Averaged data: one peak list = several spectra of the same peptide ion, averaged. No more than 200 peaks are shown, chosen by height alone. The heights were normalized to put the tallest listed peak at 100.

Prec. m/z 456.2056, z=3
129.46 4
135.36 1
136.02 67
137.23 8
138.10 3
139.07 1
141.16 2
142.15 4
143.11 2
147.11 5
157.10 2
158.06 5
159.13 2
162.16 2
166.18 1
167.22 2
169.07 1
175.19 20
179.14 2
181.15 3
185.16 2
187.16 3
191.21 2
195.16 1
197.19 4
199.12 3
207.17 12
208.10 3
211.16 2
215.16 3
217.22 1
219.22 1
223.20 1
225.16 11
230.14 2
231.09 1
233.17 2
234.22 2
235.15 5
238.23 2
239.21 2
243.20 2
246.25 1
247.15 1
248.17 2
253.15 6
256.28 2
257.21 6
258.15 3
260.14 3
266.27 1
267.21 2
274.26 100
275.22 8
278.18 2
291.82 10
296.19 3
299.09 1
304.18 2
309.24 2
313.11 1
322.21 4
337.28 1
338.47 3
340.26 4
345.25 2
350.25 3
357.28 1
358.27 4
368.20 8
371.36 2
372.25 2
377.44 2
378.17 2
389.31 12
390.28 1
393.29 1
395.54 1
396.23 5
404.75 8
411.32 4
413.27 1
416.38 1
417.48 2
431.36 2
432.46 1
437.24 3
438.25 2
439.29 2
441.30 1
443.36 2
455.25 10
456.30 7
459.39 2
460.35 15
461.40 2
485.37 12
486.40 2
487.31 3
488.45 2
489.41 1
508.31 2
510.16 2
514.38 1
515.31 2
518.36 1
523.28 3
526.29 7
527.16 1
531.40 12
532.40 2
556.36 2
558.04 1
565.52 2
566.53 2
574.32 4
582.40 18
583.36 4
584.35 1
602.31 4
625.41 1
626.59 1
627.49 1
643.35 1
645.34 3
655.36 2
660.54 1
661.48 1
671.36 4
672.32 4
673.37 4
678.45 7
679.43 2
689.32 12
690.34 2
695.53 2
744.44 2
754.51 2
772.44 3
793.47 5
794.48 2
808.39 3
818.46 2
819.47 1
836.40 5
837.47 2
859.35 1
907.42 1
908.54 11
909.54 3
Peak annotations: y1 (175.19) | y2 (274.26) | y3 (389.31) | y4 (460.35) | y5 (531.40) | y6 (678.45) | y7 (793.47) | y8 (908.54) | y9^2 (523.28) | y11^2 (602.31) | b2 (235.15) | b3 (322.21) | b5 (574.32) | b6 (689.32) | b6^2 (345.25) | b7 (836.40) | b6-18 (671.36) | a2 (207.17) | immonium Y (136.02) | y3 isotope (390.28) | y4 isotope (461.40) | y5 isotope (532.40) | y6 isotope (679.43) | b6 isotope (690.34) | y7 isotope (794.48) | b7 isotope (837.47) | y8 isotope (909.54)
Suggested sequence: YASHDDFAADVR (99%)
Modifications: none
Chemical formula: C59H83N17O21
Bonds covered: 11 of 11

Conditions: The sample comes from Zea mays. The data were collected using HCD fragmentation. Low-resolution MS/MS; allow 0.5 m/z on fragment masses.